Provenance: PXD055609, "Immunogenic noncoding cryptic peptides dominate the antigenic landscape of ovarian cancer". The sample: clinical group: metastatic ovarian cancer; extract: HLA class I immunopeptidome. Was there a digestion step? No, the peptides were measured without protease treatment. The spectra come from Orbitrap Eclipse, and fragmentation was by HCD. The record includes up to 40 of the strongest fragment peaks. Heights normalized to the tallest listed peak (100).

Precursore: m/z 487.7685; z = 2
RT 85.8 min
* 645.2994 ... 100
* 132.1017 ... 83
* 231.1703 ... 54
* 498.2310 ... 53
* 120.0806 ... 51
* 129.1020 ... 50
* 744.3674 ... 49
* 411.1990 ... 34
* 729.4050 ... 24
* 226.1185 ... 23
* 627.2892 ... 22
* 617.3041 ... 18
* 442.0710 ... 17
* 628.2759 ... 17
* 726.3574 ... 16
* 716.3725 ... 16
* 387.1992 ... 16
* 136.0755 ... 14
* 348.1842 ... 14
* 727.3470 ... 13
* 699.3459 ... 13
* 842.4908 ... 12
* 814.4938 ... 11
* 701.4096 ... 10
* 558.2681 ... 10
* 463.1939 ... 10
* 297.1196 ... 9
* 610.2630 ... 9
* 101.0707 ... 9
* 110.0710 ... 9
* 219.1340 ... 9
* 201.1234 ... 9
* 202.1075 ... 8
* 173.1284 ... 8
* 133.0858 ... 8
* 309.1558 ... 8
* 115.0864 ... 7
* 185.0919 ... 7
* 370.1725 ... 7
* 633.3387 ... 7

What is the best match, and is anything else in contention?
SPQGQFVVL
Confidence: 99%

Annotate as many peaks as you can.
101.07 (imm Q), 120.08 (imm F), 132.10 (y_1), 185.09 (b_2), 226.12 (internal PQ), 231.17 (y_2), 370.17 (b_4), 411.20 (internal PQGQ), 498.23 (b_5), 558.27 (internal PQGQF), 617.30 (a_6), 627.29 (b_6-H2O), 628.28 (b_6-NH3), 645.30 (b_6), 716.37 (a_7), 726.36 (b_7-H2O), 727.35 (b_7-NH3), 744.37 (b_7)